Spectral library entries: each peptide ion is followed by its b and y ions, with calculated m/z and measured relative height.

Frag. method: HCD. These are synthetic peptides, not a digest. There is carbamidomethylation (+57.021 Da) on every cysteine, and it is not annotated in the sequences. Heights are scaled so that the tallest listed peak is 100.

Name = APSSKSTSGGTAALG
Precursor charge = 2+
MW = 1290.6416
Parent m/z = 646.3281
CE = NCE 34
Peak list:
[169.097] 38 = b(2)
[189.123] 80 = y(2)
[256.129] 14 = b(3)
[260.160] 11 = y(3)
[331.198] 2 = y(4)
[343.161] 11 = b(4)
[402.198] 1 = b(9)^2
[430.709] 5 = b(10)^2
[471.256] 20 = b(5)
[481.233] 75 = b(11)^2
[516.751] 100 = b(12)^2
[552.270] 26 = b(13)^2
[558.288] 10 = b(6)
[659.336] 9 = b(7)
[746.368] 10 = b(8)
[803.389] 7 = b(9)
[860.411] 16 = b(10)
[949.495] 2 = y(11)
[961.458] 34 = b(11)
[1032.496] 43 = b(12)
[1036.527] 3 = y(12)
[1103.533] 81 = b(13)
[1123.559] 5 = y(13)

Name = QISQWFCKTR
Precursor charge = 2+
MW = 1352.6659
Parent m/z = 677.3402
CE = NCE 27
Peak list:
[175.119] 14 = y(1)
[242.150] 26 = b(2)
[276.167] 14 = y(2)
[329.182] 10 = b(3)
[404.262] 9 = y(3)
[449.224] 8 = y(6)^2
[457.241] 3 = b(4)
[513.253] 3 = y(7)^2
[556.769] 50 = y(8)^2
[564.292] 23 = y(4)
[613.311] 19 = y(9)^2
[643.320] 3 = b(5)
[711.361] 50 = y(5)
[897.440] 47 = y(6)
[1025.499] 16 = y(7)
[1112.531] 100 = y(8)
[1225.615] 3 = y(9)

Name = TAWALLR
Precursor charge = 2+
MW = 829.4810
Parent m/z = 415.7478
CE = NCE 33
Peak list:
[173.092] 32 = b(2)
[175.119] 76 = y(1)
[288.203] 13 = y(2)
[359.171] 7 = b(3)
[401.287] 26 = y(3)
[472.324] 93 = y(4)
[658.404] 100 = y(5)
[729.441] 5 = y(6)

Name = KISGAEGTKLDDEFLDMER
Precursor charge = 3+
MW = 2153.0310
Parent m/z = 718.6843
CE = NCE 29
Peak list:
[175.119] 70 = y(1)
[242.186] 14 = b(2)
[435.202] 21 = y(3)
[493.287] 7 = b(10)^2
[550.229] 18 = y(4)
[550.801] 12 = b(11)^2
[608.314] 8 = b(12)^2
[663.313] 23 = y(5)
[705.832] 8 = y(11)^2
[744.389] 20 = b(8)
[784.867] 12 = y(13)^2
[810.381] 26 = y(6)
[860.425] 13 = b(16)^2
[872.484] 7 = b(9)
[913.417] 17 = y(16)^2
[939.424] 20 = y(7)
[956.933] 100 = y(17)^2
[1013.475] 44 = y(18)^2
[1054.451] 17 = y(8)
[1169.478] 28 = y(9)
[1282.562] 16 = y(10)

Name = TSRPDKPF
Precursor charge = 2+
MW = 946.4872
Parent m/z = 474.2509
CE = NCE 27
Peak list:
[189.087] 4 = b(2)
[263.139] 100 = y(2)
[345.188] 13 = b(3)
[391.234] 5 = y(3)
[391.711] 35 = b(7)^2
[557.268] 27 = b(5)
[603.314] 8 = y(5)
[685.363] 98 = b(6)
[846.447] 3 = y(7)

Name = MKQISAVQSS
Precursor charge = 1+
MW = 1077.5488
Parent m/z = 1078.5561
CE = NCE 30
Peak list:
[260.143] 30 = b(2)
[321.140] 16 = y(3)
[388.201] 64 = b(3)
[420.209] 3 = y(4)
[501.285] 45 = b(4)
[578.278] 6 = y(6)
[588.317] 27 = b(5)
[659.354] 61 = b(6)
[691.362] 7 = y(7)
[758.423] 100 = b(7)
[819.421] 8 = y(8)
[886.482] 46 = b(8)
[947.516] 4 = y(9)
[973.514] 22 = b(9)

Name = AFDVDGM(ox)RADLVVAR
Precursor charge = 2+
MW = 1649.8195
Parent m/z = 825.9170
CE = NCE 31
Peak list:
[175.119] 38 = y(1)
[219.113] 6 = b(2)
[246.156] 8 = y(2)
[334.140] 25 = b(3)
[345.224] 9 = y(3)
[433.208] 2 = b(4)
[444.293] 6 = y(4)
[450.275] 6 = y(8)^2
[523.792] 2 = y(9)^2
[547.732] 3 = b(10)^2
[548.235] 3 = b(5)
[552.303] 100 = y(10)^2
[557.377] 61 = y(5)
[604.274] 4 = b(11)^2
[609.817] 4 = y(11)^2
[653.808] 4 = b(12)^2
[659.351] 49 = y(12)^2
[672.404] 7 = y(6)
[716.864] 4 = y(13)^2
[743.441] 13 = y(7)
[790.398] 8 = y(14)^2
[979.430] 2 = b(9)
[1094.457] 18 = b(10)
[1207.541] 4 = b(11)
[1306.610] 6 = b(12)
[1405.678] 3 = b(13)
[1476.715] 5 = b(14)

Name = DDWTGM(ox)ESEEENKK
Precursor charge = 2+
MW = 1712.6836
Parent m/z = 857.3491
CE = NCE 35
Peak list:
[147.113] 36 = y(1)
[231.061] 41 = b(2)
[275.208] 36 = y(2)
[389.251] 69 = y(3)
[417.140] 69 = b(3)
[518.188] 29 = b(4)
[518.293] 44 = y(4)
[570.248] 19 = y(9)^2
[575.210] 13 = b(5)
[598.759] 25 = y(10)^2
[647.336] 48 = y(5)
[649.282] 37 = y(11)^2
[722.245] 12 = b(6)
[742.322] 13 = y(12)^2
[776.378] 33 = y(6)
[863.411] 100 = y(7)
[992.453] 92 = y(8)
[1139.489] 16 = y(9)
[1196.510] 73 = y(10)
[1297.558] 37 = y(11)

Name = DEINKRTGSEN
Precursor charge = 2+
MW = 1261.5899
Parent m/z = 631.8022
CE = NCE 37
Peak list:
[133.061] 100 = y(1)
[245.077] 58 = b(2)
[453.225] 11 = y(8)^2
[501.254] 11 = b(9)^2
[565.775] 10 = b(10)^2
[663.306] 15 = y(6)
[791.401] 20 = y(7)
[905.444] 40 = y(8)
[1130.544] 10 = b(10)